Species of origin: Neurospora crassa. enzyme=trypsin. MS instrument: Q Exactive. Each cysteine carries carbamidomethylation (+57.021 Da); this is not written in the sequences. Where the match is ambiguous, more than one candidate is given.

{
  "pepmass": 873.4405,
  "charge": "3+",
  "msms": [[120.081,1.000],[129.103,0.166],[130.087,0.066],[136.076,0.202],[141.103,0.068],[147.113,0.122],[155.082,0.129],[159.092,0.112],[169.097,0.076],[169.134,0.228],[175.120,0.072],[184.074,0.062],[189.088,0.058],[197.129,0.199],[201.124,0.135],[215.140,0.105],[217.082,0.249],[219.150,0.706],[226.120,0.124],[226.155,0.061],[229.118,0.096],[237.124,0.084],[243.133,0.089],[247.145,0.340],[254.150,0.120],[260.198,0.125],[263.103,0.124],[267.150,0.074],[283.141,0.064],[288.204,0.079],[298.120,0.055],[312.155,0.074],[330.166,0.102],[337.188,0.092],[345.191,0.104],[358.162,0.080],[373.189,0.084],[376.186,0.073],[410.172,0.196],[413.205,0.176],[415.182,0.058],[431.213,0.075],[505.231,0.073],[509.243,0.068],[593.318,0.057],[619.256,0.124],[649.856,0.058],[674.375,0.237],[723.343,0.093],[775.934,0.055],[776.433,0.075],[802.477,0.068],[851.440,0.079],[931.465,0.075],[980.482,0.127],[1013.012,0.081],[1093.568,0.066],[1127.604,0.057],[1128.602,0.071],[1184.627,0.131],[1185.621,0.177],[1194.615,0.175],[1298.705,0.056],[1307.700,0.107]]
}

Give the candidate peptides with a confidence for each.
TDITYPAGFMDVITIEKTGENFR
Match confidence: 90%

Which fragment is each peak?
120.081,F immonium
136.076,Y immonium
175.120,y1
189.088,a2
217.082,b2
226.120,int PAG
283.141,y4²⁺
312.155,b3-H2O
330.166,b3
373.189,int PAGF
413.205,b4-H2O
431.213,b4
619.256,int PAGFMD
723.343,y6
851.440,y7
980.482,y8
1013.012,y18²⁺
1093.568,y9
1194.615,y10
1307.700,y11

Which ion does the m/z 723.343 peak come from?
The m/z 723.343 peak is y6, meaning the last 6 residues (TGENFR), charge 1+.

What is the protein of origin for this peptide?
40S ribosomal protein S4 (NCU02181, Q7SE03), residues 78 to 100.

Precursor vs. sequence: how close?
A theoretical m/z of 873.4317 puts the error at +10.0 ppm.

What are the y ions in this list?
y1, y4, y6, y7, y8, y9, y10, y11 and y18.